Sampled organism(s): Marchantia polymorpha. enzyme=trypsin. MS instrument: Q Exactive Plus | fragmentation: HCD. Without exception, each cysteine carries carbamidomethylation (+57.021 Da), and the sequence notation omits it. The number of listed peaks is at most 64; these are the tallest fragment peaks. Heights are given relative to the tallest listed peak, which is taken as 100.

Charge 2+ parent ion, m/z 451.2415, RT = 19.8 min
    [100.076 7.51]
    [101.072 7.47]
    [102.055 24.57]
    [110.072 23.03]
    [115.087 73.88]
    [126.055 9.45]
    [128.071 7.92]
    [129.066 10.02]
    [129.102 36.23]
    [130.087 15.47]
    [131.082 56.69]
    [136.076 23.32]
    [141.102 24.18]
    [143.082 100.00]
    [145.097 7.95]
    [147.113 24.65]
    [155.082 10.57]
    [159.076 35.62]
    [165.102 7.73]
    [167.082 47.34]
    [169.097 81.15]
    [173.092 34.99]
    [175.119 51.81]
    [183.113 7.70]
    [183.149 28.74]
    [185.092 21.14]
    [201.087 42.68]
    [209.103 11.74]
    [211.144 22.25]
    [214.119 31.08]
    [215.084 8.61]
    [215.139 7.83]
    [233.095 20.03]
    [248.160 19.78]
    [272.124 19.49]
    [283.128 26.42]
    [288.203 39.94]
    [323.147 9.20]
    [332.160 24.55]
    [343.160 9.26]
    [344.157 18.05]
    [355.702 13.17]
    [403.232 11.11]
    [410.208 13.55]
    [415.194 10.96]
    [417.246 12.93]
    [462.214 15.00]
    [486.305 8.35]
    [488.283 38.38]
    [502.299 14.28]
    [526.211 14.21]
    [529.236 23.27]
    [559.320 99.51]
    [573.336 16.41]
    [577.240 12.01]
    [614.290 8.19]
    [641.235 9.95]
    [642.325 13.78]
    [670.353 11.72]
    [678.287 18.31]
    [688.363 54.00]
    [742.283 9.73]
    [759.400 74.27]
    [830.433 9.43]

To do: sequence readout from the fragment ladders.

Since the precursor at m/z 451.2415 has charge 2+, its neutral mass is 900.468 Da.

y-ion series, C-terminus onward, starting at 19.018 (water plus a proton):
y1 175.119: +156.101 = R
y2 288.203: +113.084 = L/I
y3 417.246: +129.043 = E
y4 488.283: +71.037 = A
y5 559.320: +71.037 = A
y6 688.363: +129.043 = E
y7 759.400: +71.037 = A
y8 830.433: +71.033 = A
Difference between MH+ and the last y ion: 71.04 = A

Take a proton (1.007) as the start and read the b series from the N-terminus:
b2 143.082: +142.075 = possibly A + A
b3 214.119: +71.037 = A
b4 343.160: +129.041 = E

Sequence matched: AAAEAAEIR (theoretical mass 900.466 Da). The ladders do not distinguish L from I.

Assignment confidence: secure, 99%
Interpreted peaks: y1 = 175.119 | y2 = 288.203 | y3 = 417.246 | y4 = 488.283 | y5 = 559.320 | y6 = 688.363 | y7 = 759.400 | y8 = 830.433 | b2 = 143.082 | b3 = 214.119 | b4 = 343.160 | y6-H2O = 670.353 | a2 = 115.087 | int. AAE = 272.124 | immonium E = 102.055